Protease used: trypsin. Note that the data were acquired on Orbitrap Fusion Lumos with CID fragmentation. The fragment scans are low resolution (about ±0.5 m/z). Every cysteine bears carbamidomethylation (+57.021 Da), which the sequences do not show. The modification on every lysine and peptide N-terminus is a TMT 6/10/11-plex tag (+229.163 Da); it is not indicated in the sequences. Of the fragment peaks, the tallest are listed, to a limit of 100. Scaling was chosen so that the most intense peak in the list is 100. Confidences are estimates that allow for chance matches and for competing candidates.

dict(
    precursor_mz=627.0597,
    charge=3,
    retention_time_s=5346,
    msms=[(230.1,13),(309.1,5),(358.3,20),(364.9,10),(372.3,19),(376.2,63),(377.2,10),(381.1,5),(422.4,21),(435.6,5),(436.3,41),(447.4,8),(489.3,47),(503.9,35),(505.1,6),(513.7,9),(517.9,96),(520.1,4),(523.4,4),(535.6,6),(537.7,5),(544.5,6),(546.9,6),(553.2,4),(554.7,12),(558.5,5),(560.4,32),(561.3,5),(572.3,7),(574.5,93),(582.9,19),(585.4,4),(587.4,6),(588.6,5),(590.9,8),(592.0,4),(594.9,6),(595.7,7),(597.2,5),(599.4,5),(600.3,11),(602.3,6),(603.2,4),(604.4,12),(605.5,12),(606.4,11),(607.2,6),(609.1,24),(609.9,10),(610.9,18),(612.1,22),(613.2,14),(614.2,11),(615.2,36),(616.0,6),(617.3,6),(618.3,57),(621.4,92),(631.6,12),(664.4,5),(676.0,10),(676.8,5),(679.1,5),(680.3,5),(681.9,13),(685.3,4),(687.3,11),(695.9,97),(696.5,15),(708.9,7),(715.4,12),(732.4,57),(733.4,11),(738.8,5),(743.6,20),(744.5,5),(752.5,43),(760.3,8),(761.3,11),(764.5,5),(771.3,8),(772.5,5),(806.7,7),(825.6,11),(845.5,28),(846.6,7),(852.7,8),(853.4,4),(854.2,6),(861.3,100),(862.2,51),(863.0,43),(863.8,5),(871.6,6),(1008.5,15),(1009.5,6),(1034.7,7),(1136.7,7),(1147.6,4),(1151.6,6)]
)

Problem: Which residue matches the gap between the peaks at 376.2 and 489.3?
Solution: With a residue mass of 113.1, leucine or isoleucine (L/I) matches the gap of 113.1.

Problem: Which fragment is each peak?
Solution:
358.3 → y1-H2O
376.2 → y1
377.2 → y1 iso1
489.3 → y2
517.9 → y6²⁺
587.4 → b1
618.3 → b6²⁺
621.4 → prec-H2O³⁺
695.9 → b7²⁺
743.6 → b8-H2O²⁺
752.5 → b8²⁺
845.5 → b3
846.6 → b3 iso1
1034.7 → y6

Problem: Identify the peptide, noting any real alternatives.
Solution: KEEFIERIK, probability 0.98